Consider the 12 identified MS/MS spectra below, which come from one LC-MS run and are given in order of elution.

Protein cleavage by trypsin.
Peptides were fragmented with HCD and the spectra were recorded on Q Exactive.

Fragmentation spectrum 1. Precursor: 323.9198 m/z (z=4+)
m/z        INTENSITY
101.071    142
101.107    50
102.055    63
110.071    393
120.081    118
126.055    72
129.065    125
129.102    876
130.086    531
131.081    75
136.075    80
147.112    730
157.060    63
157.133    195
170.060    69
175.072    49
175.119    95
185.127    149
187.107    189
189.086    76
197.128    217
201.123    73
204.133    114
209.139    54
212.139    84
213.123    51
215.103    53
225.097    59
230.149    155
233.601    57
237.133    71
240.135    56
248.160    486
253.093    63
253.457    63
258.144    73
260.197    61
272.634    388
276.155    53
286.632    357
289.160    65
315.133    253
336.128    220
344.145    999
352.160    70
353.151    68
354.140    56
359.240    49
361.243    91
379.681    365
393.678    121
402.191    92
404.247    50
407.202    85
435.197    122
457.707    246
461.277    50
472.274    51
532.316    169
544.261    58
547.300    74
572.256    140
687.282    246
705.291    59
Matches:
1. ESHVHDVQITK	0.99
Elemental formula: C55H89N17O19; Matched intensity: 65%; Stretches of unproven order: E1-H3, V4-D6, V7-Q8
Identified fragments:
* 101.07 = imm Q
* 101.11 = imm K
* 102.06 = a1
* 110.07 = imm H
* 129.10 = y1-H2O
* 130.09 = y1-NH3
* 147.11 = y1
* 187.11 = internal-DV-CO
* 189.09 = a2
* 209.14 = internal-HV-CO
* 215.10 = internal-DV
* 225.10 = internal-SH
* 230.15 = y2-H2O
* 237.13 = internal-HV
* 248.16 = y2
* 253.09 = internal-HD
* 286.63 = b5-H2O^2
* 336.13 = b3-H2O
* 344.15 = b6-H2O^2
* 352.16 = internal-VHD
* 353.15 = b6^2
* 354.14 = b3
* 361.24 = y3
* 393.68 = b7-H2O^2
* 435.20 = b4-H2O
* 457.71 = b8-H2O^2
* 472.27 = y4-NH3
* 572.26 = b5-H2O
* 687.28 = b6-H2O
* 705.29 = b6

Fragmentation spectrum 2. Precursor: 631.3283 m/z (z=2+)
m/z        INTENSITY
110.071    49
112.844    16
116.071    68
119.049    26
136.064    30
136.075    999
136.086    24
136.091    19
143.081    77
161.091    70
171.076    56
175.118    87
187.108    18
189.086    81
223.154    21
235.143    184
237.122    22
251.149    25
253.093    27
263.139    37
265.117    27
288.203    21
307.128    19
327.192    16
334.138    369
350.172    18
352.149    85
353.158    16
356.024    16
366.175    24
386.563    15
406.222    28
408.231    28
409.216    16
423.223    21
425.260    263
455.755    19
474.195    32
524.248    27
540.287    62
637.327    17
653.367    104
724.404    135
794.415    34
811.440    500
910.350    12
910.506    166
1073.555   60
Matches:
1. STYVSAIDHIR	0.99
Elemental formula: C55H88N16O18; Matched intensity: 89%; Stretches of unproven order: S1-T2
Identified fragments:
* 110.07 = imm H
* 136.08 = imm Y
* 161.09 = a2
* 171.08 = b2-H2O
* 175.12 = y1
* 187.11 = internal-VS
* 189.09 = b2
* 223.15 = internal-HI-CO
* 235.14 = internal-YV-CO
* 237.12 = internal-TY-CO
* 251.15 = internal-HI
* 253.09 = internal-DH
* 263.14 = internal-YV
* 265.12 = internal-TY
* 288.20 = y2
* 327.19 = y5^2
* 334.14 = b3-H2O
* 350.17 = internal-YVS
* 352.15 = b3
* 366.18 = internal-IDH
* 406.22 = y7^2
* 408.23 = y3-NH3
* 425.26 = y3
* 455.76 = y8^2
* 540.29 = y4
* 653.37 = y5
* 724.40 = y6
* 794.42 = y7-NH3
* 811.44 = y7
* 910.51 = y8
* 1073.56 = y9

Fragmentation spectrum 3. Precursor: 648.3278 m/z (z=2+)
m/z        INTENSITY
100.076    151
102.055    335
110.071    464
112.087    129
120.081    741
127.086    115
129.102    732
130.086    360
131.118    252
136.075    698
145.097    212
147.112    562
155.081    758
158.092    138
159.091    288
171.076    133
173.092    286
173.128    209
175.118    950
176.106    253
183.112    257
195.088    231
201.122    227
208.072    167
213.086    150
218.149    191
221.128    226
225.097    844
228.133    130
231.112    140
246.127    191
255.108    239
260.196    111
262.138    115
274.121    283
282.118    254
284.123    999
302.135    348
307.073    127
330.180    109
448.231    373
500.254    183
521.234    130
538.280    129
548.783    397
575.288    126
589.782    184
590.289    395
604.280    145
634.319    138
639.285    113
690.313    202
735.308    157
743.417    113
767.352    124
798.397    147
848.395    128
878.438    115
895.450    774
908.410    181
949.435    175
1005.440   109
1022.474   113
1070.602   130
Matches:
1. ATEVPPYYLDK	0.95
Elemental formula: C61H90N12O19; Matched intensity: 40%; Stretches of unproven order: A1-T2, P6-Y7, Y8-L9
Identified fragments:
* 102.06 = imm E
* 129.10 = y1-H2O
* 130.09 = y1-NH3
* 136.08 = imm Y
* 145.10 = a2
* 147.11 = y1
* 155.08 = b2-H2O
* 173.09 = b2
* 262.14 = y2
* 284.12 = b3-H2O
* 302.14 = b3
* 448.23 = y7^2
* 521.23 = internal-PPYY
* 538.28 = y4
* 634.32 = internal-PPYYL
* 798.40 = y6
* 878.44 = y7-NH3
* 895.45 = y7

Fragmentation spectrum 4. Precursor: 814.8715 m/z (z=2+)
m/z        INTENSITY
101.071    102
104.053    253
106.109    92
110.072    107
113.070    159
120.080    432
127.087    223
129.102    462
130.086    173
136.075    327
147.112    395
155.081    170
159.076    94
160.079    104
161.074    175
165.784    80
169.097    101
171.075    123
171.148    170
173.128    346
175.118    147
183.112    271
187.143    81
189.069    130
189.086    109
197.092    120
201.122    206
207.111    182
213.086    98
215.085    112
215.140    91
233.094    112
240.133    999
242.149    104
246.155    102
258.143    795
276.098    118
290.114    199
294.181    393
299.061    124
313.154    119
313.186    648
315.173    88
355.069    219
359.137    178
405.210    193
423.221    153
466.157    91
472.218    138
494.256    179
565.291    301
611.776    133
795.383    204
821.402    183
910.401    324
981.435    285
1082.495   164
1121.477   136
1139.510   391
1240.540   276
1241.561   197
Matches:
1. LSGMTGTADTEAAEFK	0.99
Elemental formula: C68H109N17O27S; Matched intensity: 64%; Stretches of unproven order: L1-S2, T10-E11
Identified fragments:
* 104.05 = imm M
* 120.08 = imm F
* 129.10 = y1-H2O
* 130.09 = y1-NH3
* 147.11 = y1
* 159.08 = internal-TG
* 161.07 = internal-GM-CO
* 173.13 = a2
* 183.11 = b2-H2O
* 189.07 = internal-GM
* 201.12 = b2
* 215.09 = internal-MT-H2O
* 233.09 = internal-MT
* 240.13 = b3-H2O
* 258.14 = b3
* 276.10 = internal-SGM
* 290.11 = internal-GMT
* 294.18 = y2
* 405.21 = y3-H2O
* 423.22 = y3
* 472.22 = b5-H2O
* 494.26 = y4
* 565.29 = y5
* 611.78 = y12-H2O^2
* 795.38 = y7
* 910.40 = y8
* 981.44 = y9
* 1082.50 = y10
* 1139.51 = y11
* 1240.54 = y12

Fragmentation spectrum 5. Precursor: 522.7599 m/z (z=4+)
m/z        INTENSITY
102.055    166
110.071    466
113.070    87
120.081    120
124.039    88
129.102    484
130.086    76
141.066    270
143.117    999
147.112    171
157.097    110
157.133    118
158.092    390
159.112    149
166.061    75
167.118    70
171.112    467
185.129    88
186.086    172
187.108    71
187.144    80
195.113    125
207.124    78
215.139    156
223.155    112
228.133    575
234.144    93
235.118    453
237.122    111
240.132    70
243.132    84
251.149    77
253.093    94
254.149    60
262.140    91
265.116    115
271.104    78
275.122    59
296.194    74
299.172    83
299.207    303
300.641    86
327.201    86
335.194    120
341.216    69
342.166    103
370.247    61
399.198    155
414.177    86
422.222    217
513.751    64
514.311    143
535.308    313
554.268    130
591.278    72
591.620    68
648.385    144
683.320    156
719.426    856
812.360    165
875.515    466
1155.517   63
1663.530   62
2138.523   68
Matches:
1. NALEPHISAETLEFHHDK	0.99
Elemental formula: C92H138N26O30; Matched intensity: 27%; Stretches of unproven order: N1-A2, P5-E10, T11-L12, F14-H15
Identified fragments:
* 102.06 = imm E
* 110.07 = imm H
* 120.08 = imm F
* 129.10 = y1-H2O
* 130.09 = y1-NH3
* 147.11 = y1
* 158.09 = a2
* 186.09 = b2
* 262.14 = y2
* 299.17 = b3
* 342.17 = y5^2
* 399.20 = y3
* 414.18 = internal-EFH
* 513.75 = y8^2
* 554.27 = y14^3
* 683.32 = y5
* 812.36 = y6
Probably mixed in: GLGVAIISTSK, 2+, precursor 523.32. Ions: b2 171.11, b3 228.13, y2 234.14, b4 327.20, y3 335.19, y4 422.22, y5 535.31, y6 648.39, y7 719.43, y9 875.52

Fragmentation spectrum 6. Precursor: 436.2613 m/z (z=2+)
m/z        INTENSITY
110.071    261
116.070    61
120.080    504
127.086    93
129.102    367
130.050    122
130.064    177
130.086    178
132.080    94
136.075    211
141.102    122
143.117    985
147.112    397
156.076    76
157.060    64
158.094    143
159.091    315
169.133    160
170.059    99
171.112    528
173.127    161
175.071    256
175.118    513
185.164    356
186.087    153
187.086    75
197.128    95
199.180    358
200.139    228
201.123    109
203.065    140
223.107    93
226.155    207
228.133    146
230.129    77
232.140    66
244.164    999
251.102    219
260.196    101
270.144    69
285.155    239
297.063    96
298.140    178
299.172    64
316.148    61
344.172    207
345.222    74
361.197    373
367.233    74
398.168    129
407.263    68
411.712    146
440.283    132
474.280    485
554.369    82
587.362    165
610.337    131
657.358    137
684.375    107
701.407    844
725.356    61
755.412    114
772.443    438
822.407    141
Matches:
1. VANIIWR	0.99
Elemental formula: C41H66N12O9; Matched intensity: 40%; Stretches of unproven order: none
Identified fragments:
* 143.12 = a2
* 158.09 = y1-NH3
* 159.09 = imm W
* 171.11 = b2
* 175.12 = y1
* 285.16 = b3
* 299.17 = internal-ANI
* 344.17 = y2-NH3
* 361.20 = y2
* 474.28 = y3
* 587.36 = y4
* 684.38 = y5-NH3
* 701.41 = y5
* 755.41 = y6-NH3
* 772.44 = y6

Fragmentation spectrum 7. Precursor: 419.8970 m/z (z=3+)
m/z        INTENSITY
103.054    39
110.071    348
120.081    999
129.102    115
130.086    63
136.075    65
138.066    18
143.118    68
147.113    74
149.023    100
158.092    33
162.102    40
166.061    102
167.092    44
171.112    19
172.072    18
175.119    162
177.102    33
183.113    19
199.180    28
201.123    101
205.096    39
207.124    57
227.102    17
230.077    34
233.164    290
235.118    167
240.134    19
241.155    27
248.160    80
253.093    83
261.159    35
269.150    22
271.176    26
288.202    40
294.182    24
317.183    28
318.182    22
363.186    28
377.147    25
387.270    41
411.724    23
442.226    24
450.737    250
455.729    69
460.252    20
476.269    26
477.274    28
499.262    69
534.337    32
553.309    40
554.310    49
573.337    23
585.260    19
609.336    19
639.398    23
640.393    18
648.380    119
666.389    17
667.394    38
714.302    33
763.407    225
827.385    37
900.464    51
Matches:
1. LFPHDNFVIR	0.99
Elemental formula: C60H88N16O14; Matched intensity: 64%; Stretches of unproven order: L1-F2
Identified fragments:
* 110.07 = imm H
* 120.08 = imm F
* 158.09 = y1-NH3
* 175.12 = y1
* 207.12 = internal-PH-CO
* 230.08 = internal-DN
* 233.16 = a2
* 235.12 = internal-PH
* 253.09 = internal-HD
* 261.16 = b2
* 271.18 = y2-NH3
* 288.20 = y2
* 377.15 = internal-DNF
* 387.27 = y3
* 442.23 = y7-NH3^2
* 450.74 = y7^2
* 499.26 = y8^2
* 534.34 = y4
* 648.38 = y5
* 763.41 = y6
* 900.46 = y7
Probably mixed in: DLRPAIILDTK, 3+, precursor 418.92. Ions: y1 147.11, y2 248.16, y3 363.19, y4 476.27, b5 553.31, b6 666.39

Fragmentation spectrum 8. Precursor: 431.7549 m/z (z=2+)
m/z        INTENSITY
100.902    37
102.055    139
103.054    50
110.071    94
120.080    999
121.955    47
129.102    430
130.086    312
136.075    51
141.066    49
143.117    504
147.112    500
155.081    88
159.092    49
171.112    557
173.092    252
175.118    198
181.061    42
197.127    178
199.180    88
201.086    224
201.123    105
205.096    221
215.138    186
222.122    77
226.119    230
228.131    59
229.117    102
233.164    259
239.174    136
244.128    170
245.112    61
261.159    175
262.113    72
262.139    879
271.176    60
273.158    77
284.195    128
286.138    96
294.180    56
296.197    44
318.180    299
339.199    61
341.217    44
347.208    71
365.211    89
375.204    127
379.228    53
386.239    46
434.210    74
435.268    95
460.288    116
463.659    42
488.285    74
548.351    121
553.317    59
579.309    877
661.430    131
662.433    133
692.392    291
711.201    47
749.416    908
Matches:
1. LGLFGLDK	0.99
Elemental formula: C41H67N9O11; Matched intensity: 68%; Stretches of unproven order: F4-G5
Identified fragments:
* 120.08 = imm F
* 129.10 = y1-H2O
* 130.09 = y1-NH3
* 143.12 = a2
* 147.11 = y1
* 171.11 = b2
* 201.12 = internal-LD-CO
* 205.10 = internal-FG
* 229.12 = internal-LD
* 233.16 = internal-LF-CO
* 244.13 = y2-H2O
* 245.11 = y2-NH3
* 261.16 = internal-LF
* 262.14 = y2
* 284.20 = b3
* 286.14 = internal-GLD
* 318.18 = internal-GLF
* 460.29 = a5
* 488.29 = b5
* 579.31 = y5
* 692.39 = y6
* 749.42 = y7

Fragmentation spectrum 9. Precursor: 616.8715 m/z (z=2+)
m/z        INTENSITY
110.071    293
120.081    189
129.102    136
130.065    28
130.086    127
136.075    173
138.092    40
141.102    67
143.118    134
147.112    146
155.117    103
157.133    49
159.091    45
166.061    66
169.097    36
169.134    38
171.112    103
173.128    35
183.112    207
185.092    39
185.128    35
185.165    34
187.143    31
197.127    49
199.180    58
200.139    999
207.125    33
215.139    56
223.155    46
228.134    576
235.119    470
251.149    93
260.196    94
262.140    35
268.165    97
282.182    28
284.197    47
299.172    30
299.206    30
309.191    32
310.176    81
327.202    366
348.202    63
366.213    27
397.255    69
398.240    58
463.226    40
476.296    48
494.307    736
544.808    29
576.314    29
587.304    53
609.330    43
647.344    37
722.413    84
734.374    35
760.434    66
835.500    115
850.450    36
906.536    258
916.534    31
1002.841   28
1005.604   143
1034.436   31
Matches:
1. NLVAIIDPHIK	0.99
Elemental formula: C57H97N15O15; Matched intensity: 75%; Stretches of unproven order: N1-L2
Identified fragments:
* 110.07 = imm H
* 129.10 = y1-H2O
* 130.09 = y1-NH3
* 143.12 = internal-VA-CO
* 147.11 = y1
* 157.13 = internal-AI-CO
* 171.11 = internal-VA
* 185.13 = internal-AI
* 200.14 = a2
* 207.13 = internal-PH-CO
* 223.16 = internal-HI-CO
* 228.13 = b2
* 235.12 = internal-PH
* 251.15 = internal-HI
* 260.20 = y2
* 284.20 = internal-LVA
* 299.21 = a3
* 309.19 = b3-H2O
* 310.18 = b3-NH3
* 327.20 = b3
* 348.20 = internal-PHI
* 397.26 = y3
* 398.24 = b4
* 463.23 = internal-IDPH
* 476.30 = y4-H2O
* 494.31 = y4
* 609.33 = y5
* 722.41 = y6
* 835.50 = y7
* 906.54 = y8
* 1005.60 = y9

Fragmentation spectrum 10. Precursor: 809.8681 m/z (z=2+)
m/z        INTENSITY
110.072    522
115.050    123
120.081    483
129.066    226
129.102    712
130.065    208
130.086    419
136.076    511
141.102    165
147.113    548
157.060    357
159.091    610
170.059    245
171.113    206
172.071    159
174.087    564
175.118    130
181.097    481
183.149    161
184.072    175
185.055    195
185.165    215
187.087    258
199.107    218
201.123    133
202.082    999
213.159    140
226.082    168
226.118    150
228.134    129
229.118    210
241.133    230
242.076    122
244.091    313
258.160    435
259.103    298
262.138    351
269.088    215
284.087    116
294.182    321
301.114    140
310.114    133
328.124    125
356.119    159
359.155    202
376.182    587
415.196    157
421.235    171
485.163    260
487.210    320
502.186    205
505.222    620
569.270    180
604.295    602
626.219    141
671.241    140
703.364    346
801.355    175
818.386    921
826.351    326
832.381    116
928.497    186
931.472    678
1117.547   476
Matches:
1. NSGNEWLDVVENDK	0.99
Elemental formula: C68H103N19O27; Matched intensity: 61%; Stretches of unproven order: N1-S2, N4-E5
Identified fragments:
* 129.10 = y1-H2O
* 130.09 = y1-NH3
* 147.11 = y1
* 159.09 = imm W
* 172.07 = internal-GN
* 174.09 = a2
* 184.07 = b2-H2O
* 185.06 = b2-NH3
* 201.12 = internal-LD-CO
* 202.08 = b2
* 226.08 = internal-NE-H2O
* 229.12 = internal-LD
* 242.08 = b3-NH3
* 244.09 = internal-NE
* 259.10 = b3
* 262.14 = y2
* 301.11 = internal-GNE
* 356.12 = b4-NH3
* 359.16 = y3-NH3
* 376.18 = y3
* 415.20 = internal-WLD
* 485.16 = b5-NH3
* 487.21 = y4-H2O
* 502.19 = b5
* 505.22 = y4
* 604.30 = y5
* 671.24 = b6-NH3
* 703.36 = y6
* 801.36 = b7
* 818.39 = y7
* 931.47 = y8
* 1117.55 = y9

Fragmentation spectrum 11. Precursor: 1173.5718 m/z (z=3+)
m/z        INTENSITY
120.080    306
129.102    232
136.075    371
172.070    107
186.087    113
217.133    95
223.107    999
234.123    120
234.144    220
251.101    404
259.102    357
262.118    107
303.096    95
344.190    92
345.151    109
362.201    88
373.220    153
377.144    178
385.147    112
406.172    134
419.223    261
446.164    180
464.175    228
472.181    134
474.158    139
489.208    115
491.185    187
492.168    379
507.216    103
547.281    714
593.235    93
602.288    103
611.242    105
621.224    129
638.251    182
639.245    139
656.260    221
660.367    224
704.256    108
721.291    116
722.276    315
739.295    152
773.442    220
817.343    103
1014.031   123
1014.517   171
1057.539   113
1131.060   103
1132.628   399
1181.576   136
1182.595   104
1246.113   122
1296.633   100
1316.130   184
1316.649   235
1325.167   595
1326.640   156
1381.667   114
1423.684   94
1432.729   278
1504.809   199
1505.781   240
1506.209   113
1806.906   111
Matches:
1. SYSGNFTIGTETFSGYTNSPFKPYVLIGAGQSK	0.90
Elemental formula: C161H236N38O51; Matched intensity: 71%; Stretches of unproven order: S1-Y2, S3-N5, T7-I8, E11-T12, G15-K22, P23-V25, G28-A29, S32-K33
Identified fragments:
* 120.08 = imm F
* 129.10 = y1-H2O
* 136.08 = imm Y
* 172.07 = internal-GN
* 186.09 = internal-GQ
* 223.11 = a2
* 234.12 = internal-NF-CO
* 234.14 = y2
* 251.10 = b2
* 259.10 = internal-SGN
* 262.12 = internal-NF
* 344.19 = y3-H2O
* 362.20 = y3
* 373.22 = internal-PFK
* 377.14 = b4-H2O
* 406.17 = internal-SGNF
* 419.22 = y4
* 491.19 = b5-H2O
* 492.17 = b5-NH3
* 547.28 = y6
* 638.25 = b6-H2O
* 639.25 = b6-NH3
* 656.26 = b6
* 660.37 = y7
* 739.30 = b7-H2O
* 773.44 = y8
* 1014.03 = y19^2
* 1057.54 = y20^2
* 1131.06 = y21^2
* 1132.63 = y11
* 1246.11 = y23^2
* 1296.63 = y24^2
* 1316.13 = y25-H2O^2
* 1316.65 = y25-NH3^2
* 1325.17 = y25^2
* 1423.68 = y27-NH3^2
* 1505.78 = y28^2
* 1506.21 = b28-H2O^2

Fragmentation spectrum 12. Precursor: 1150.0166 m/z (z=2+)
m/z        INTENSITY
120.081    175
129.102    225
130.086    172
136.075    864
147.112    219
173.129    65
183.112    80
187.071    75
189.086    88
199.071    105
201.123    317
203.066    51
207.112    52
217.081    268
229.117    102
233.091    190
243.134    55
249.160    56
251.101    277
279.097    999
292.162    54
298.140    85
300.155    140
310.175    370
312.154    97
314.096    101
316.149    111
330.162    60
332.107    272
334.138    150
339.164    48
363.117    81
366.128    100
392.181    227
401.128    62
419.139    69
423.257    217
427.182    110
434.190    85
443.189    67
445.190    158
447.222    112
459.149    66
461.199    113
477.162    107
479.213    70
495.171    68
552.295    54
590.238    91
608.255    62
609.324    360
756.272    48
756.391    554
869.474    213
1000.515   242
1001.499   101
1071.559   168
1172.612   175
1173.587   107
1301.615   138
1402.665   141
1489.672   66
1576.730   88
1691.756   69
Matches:
1. YDLSEDSSTETAMIFGELYK	0.99
Elemental formula: C101H151N21O38S; Matched intensity: 84%; Stretches of unproven order: Y1-D2, S7-E10
Identified fragments:
* 120.08 = imm F
* 129.10 = y1-H2O
* 130.09 = y1-NH3
* 136.08 = imm Y
* 147.11 = y1
* 173.13 = internal-LS-CO
* 183.11 = internal-LS-H2O
* 187.07 = internal-GE
* 189.09 = internal-ST
* 199.07 = internal-SE-H2O
* 201.12 = internal-LS
* 203.07 = internal-DS
* 217.08 = internal-SE
* 229.12 = internal-DL
* 243.13 = internal-EL
* 251.10 = a2
* 279.10 = b2
* 292.16 = y2-H2O
* 298.14 = internal-DLS-H2O
* 300.16 = internal-GEL
* 310.18 = y2
* 312.15 = internal-LSE-H2O
* 314.10 = internal-SED-H2O
* 316.15 = internal-DLS
* 330.16 = internal-LSE
* 332.11 = internal-SED
* 334.14 = internal-FGE
* 392.18 = b3
* 419.14 = internal-SEDS
* 423.26 = y3
* 445.19 = internal-DLSE
* 447.22 = internal-IFGE
* 461.20 = b4-H2O
* 479.21 = b4
* 552.30 = y4
* 590.24 = b5-H2O
* 608.26 = b5
* 609.32 = y5
* 756.39 = y6
* 869.47 = y7
* 1000.52 = y8
* 1071.56 = y9
* 1172.61 = y10
* 1576.73 = y14
* 1691.76 = y15